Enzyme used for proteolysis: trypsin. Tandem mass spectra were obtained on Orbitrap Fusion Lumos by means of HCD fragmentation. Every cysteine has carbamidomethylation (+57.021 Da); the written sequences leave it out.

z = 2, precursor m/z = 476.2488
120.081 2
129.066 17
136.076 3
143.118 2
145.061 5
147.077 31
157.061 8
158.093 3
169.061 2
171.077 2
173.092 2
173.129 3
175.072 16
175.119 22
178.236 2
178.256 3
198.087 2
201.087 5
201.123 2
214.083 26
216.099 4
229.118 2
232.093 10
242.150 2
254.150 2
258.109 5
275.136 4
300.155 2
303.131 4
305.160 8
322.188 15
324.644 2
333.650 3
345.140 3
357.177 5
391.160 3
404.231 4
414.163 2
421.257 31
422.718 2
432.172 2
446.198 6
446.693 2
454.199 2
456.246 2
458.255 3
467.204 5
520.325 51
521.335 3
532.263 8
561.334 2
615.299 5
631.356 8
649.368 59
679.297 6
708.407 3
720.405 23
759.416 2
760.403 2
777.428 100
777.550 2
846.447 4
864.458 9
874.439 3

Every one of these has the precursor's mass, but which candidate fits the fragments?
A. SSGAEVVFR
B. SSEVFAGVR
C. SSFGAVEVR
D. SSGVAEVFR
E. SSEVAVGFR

It is A, SSGAEVVFR. Matched b and y ions per candidate: 12 for A, 4 for B, 4 for C, 8 for D and 5 for E.

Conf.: secure
Ions assigned:
- y1 +R, 175.119
- y2 +F, 322.188
- y3 +V, 421.257
- y4 +V, 520.325
- y5 +E, 649.368
- y6 +A, 720.405
- y7 +G, 777.428
- y8 +S, 864.458
- b2 +SS, 175.072
- b3 +G, 232.093
- b4 +A, 303.131
- b5 +E, 432.172
- y1-NH3, 158.093
- y2-NH3, 305.160
- y3-NH3, 404.231
- y5-H2O, 631.356
- y7-H2O, 759.416
- y7-NH3, 760.403
- y8-H2O, 846.447
- b2-H2O, 157.061
- b3-H2O, 214.083
- b5-H2O, 414.163
- a2, 147.077
- a4, 275.136
- GA internal, 129.066
- SG internal, 145.061
- AE-CO internal, 173.092
- SGA-H2O internal, 198.087
- AE internal, 201.087
- EV-CO internal, 201.123
- SGA internal, 216.099
- EV internal, 229.118
- GAE internal, 258.109
- AEV internal, 300.155
- SGAE internal, 345.140
- GAEV internal, 357.177
- Imm-F, 120.081